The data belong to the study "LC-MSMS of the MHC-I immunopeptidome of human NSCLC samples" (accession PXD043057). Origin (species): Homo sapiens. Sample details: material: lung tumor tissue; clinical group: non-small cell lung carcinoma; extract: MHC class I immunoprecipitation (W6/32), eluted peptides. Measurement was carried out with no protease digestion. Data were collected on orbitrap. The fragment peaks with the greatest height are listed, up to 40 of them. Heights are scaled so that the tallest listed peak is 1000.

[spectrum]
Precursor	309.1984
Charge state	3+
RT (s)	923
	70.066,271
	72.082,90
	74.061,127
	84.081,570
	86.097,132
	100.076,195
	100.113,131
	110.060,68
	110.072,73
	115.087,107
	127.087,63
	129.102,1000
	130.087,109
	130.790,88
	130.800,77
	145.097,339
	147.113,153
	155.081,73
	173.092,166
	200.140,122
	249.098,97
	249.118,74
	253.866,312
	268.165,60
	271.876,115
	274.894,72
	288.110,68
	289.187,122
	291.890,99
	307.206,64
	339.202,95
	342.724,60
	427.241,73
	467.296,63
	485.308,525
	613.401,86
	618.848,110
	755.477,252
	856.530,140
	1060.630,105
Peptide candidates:
1. IQAKIPGAK (prob. 0.98)
Mods: none
Elemental formula: C42H76N12O11
Theoretical neutral mass: 924.5757 Da
Precursor error: -2.5 ppm
Bond coverage: 4 of 8
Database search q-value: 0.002
Source protein: Reticulon-1 (RTN1, Q16799)
Protein positions: 764-772
Neutral mass: 924.573 Da
Stretches of unproven order: I1-Q2, I5-A8
Fragment matches: y1+ +K 147.113 | y1++ 74.061 | y5+ 485.308 | y6+ +K 613.401 | y6++ 307.206 | y7++ +A 342.724 | y1-H2O+ 129.102 | y1-NH3+ 130.087 | y2-H2O+ 200.140 | int IPG 268.165 | int IPGA 339.202 | imm. P 70.066 | imm. K-NH3 84.081 | imm. L/I 86.097